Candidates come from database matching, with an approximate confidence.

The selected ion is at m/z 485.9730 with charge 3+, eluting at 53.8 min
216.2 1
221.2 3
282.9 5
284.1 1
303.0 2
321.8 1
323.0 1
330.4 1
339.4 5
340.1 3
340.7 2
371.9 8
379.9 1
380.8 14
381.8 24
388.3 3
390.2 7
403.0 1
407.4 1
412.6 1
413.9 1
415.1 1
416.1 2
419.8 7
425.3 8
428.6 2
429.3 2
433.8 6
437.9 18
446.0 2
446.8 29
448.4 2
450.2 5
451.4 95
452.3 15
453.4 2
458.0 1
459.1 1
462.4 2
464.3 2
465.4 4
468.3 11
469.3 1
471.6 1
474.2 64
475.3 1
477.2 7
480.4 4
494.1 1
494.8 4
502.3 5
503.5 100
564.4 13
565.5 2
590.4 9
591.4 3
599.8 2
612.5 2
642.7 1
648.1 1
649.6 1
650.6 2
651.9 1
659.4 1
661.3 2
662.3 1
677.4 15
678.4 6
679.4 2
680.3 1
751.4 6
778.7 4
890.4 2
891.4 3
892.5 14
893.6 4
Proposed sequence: (+304.21)-TAISTNIK(+304.21)
Match confidence: 0.99
Runners-up: nothing close
Mods: a TMTpro tag on the N-terminus and a TMTpro tag on K8
Calculated mass: 1454.8954 Da
Mass error: +1.2 ppm
Taxon: Mus musculus
Neutral mass: 1454.897 Da
Interpreted peaks: 339.4 -> b4++ | 380.8 -> b5-H2O++ | 425.3 -> y5-NH3++ or y5-H2O++ | 433.8 -> y5++ | 437.9 -> b6-H2O++ | 446.8 -> b6++ | 451.4 -> y1 | 452.3 -> y1 13C | 503.5 -> b7++ | 564.4 -> y2 | 565.5 -> y2 13C | 590.4 -> b3 | 591.4 -> b3 13C | 677.4 -> b4 | 892.5 -> b6 | 893.6 -> b6 13C

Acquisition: This one is from Mus musculus. Proteins were digested with trypsin. The peptide ions were fragmented by CID; the mass spectrometer was Orbitrap Eclipse. Fragment masses are of low resolution, good to about 0.5 m/z.